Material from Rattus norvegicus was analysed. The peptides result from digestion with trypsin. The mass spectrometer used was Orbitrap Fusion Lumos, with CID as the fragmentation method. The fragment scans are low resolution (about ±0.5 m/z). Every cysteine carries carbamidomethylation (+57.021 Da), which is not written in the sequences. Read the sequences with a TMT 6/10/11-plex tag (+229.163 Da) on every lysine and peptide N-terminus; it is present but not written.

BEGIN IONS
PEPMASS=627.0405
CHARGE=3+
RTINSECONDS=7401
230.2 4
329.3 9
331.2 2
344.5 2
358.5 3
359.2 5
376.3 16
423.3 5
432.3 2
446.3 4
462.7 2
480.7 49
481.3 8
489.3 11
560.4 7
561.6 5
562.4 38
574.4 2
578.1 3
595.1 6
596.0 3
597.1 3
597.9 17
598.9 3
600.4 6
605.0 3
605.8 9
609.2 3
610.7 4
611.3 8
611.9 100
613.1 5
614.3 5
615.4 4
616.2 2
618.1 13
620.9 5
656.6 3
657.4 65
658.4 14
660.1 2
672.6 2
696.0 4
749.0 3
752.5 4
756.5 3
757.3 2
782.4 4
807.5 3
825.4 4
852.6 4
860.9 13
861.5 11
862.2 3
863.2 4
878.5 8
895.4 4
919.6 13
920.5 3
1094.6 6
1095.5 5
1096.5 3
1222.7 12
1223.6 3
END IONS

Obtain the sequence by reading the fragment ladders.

The precursor, m/z 627.0405 with charge state 3+, has neutral mass 1878.100 Da.

y-ion ladder, read starting at the C-terminus, from H2O plus a proton (19.018):
y1 376.3: +357.3 = K(+229.16)
y2 489.3: +113.0 = L/I
y3 560.4: +71.1 = A
y4 657.4: +97.0 = P
y5 756.5: +99.1 = V
y6 919.6: +163.1 = Y
Delta (MH+ - last y): 959.5 = an open gap

Together the steps give (959.5 Da)YVPALK, with each open stretch written as its mass. L is written for L/I.

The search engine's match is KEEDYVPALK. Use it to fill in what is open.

- [+229.1629]-K[+229.1629]EED: calculated 959.533, observed 959.5
Whole peptide: calculated 1878.107 Da, measured 1878.100.

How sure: firm
Assigned peaks: 376.3 [y1], 489.3 [y2], 560.4 [y3], 657.4 [y4], 329.3 [y4++], 756.5 [y5], 919.6 [y6], 423.3 [b3++], 480.7 [b4++], 562.4 [b5++], 1222.7 [b6], 611.9 [b6++], 696.0 [b8++], 752.5 [b9++], 658.4 [y4 13C], 920.5 [y6 13C], 1223.6 [b6 13C]